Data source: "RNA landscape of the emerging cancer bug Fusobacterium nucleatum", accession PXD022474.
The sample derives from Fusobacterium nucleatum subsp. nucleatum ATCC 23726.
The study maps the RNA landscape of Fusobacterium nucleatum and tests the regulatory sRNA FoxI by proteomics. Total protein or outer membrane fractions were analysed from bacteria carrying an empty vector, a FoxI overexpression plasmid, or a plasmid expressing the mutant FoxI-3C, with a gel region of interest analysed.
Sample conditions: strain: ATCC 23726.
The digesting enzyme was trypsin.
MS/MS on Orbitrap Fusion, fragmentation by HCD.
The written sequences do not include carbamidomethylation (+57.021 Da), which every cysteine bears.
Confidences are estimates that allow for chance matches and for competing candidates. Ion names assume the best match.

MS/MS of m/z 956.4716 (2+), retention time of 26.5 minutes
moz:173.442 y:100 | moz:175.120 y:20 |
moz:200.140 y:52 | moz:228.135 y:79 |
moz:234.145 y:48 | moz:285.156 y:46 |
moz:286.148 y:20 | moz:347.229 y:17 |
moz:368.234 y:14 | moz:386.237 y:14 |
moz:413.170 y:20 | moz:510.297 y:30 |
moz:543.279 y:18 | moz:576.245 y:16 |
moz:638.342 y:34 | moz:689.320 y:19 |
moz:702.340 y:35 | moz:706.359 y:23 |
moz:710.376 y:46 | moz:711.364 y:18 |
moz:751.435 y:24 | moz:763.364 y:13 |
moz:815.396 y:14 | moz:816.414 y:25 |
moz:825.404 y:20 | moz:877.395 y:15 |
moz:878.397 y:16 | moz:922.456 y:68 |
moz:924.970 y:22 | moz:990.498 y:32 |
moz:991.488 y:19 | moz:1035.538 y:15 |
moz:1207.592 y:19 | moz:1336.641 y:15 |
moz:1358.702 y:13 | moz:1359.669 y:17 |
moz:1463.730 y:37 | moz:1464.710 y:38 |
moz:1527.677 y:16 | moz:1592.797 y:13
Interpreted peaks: {"y2+ +SK": 234.145, "y3+ +L": 347.229, "y4+ +Y": 510.297, "y6+ +AE": 710.376, "y7+ +N[Deamidated]": 825.404, "y8+ +P": 922.456, "y9+ +L": 1035.538, "y11+ +GD": 1207.592, "y12+ +E": 1336.641, "y13+ +K": 1464.710, "b2+ +NL": 228.135, "b3+ +G": 285.156, "b8+": 877.395, "b9+ +L": 990.498, "a2+": 200.140, "int. PN[Deamidated]AE": 413.170, "int. PN[Deamidated]AEYL": 689.320, "b8+ M+1": 878.397}
Leading candidate: NLGYKEGDLPN[Deamidated]AEYLSK
Confidence: secure, 98%
Intensity explained: 53%
Bond coverage: 12 of 16
Source protein: DegT/DnrJ/EryC1/StrS aminotransferase family protein (degT, D5RFH1)
Location: 359-375
Stretches of unproven order: N1-L2, G7-D8, A12-E13, S16-K17